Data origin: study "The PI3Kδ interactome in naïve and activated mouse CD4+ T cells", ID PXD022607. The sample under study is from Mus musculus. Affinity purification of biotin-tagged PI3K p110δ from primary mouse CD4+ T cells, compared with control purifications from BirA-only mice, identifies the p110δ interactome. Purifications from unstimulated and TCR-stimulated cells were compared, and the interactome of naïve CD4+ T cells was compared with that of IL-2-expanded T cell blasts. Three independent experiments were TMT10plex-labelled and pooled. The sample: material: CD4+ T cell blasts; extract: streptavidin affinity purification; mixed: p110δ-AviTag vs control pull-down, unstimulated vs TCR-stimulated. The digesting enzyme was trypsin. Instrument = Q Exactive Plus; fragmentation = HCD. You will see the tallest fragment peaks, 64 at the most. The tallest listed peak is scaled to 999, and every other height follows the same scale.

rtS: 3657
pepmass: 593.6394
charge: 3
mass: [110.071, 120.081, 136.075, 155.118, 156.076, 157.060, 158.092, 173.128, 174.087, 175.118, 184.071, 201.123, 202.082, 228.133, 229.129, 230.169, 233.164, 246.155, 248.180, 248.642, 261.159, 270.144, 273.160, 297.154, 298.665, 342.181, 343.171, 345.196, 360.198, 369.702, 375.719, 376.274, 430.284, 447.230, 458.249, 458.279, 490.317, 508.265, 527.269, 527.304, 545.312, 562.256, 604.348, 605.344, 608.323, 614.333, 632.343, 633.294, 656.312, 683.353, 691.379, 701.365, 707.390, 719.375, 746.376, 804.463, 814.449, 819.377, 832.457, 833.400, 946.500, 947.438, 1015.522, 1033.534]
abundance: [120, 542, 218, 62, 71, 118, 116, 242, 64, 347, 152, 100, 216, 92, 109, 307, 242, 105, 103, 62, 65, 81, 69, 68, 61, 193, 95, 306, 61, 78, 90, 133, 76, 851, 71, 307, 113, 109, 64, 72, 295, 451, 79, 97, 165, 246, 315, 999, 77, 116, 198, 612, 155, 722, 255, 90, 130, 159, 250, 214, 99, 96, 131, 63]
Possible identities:
1) [TMT6plex]-DISSSLNSLADSNAR | very high
Modified residues: a TMT 6/10/11-plex tag on the N-terminus
Error: -2.5 ppm
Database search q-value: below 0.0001
From protein: Metastasis-associated protein MTA2 (Mta2, Q9R190)
Position in protein: 50-64
Species: Mus musculus
Observed mass: 1777.896 Da
Order not fixed by the main ion series: none
Peak identities: y1-NH3 at 158.092; int IS-CO at 173.128; int NS-CO at 174.087; y1 at 175.118; int NS-H2O at 184.071; int IS at 201.123; int NS at 202.082; int LN at 228.133; y2-NH3 at 229.129; intact tag at 230.169; y2 at 246.155; y3-NH3 at 343.171; b1 at 345.196; y3 at 360.198; a2 at 430.284; y4 at 447.230; b2 at 458.279; b3-H2O at 527.304; b3 at 545.312; y5 at 562.256; a4 at 604.348; b4-H2O at 614.333; b4 at 632.343; y6 at 633.294; a5 at 691.379; b5-H2O at 701.365; b5 at 719.375; y7 at 746.376; a6 at 804.463; b6-H2O at 814.449; b6 at 832.457; b7 at 946.500; b8-H2O at 1015.522; b8 at 1033.534